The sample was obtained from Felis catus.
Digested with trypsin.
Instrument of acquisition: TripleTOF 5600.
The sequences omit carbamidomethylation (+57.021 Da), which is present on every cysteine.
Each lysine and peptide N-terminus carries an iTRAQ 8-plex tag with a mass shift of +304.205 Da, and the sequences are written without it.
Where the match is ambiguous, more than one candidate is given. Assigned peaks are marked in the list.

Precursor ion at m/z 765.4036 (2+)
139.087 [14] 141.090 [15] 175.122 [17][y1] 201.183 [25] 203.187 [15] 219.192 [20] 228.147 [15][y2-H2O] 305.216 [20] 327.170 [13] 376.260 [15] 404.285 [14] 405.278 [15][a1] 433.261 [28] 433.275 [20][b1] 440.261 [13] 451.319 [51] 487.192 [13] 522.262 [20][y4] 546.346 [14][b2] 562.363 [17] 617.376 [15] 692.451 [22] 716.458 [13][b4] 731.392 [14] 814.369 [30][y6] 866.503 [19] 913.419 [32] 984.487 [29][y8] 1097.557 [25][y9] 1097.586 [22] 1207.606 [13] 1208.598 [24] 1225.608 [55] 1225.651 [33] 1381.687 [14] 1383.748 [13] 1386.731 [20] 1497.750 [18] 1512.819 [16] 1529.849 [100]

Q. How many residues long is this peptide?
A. Number of residues: 10.

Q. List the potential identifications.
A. QLAVYEEFAR
Match confidence: 0.99
Lower-ranked matches: n/a

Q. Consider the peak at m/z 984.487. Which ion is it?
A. m/z 984.487 is identified as y8, representing the last 8 residues (AVYEEFAR), charge 1+.

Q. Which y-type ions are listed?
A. y1, y4, y6, y8 and y9.

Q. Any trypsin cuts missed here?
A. Missed cleavages: none.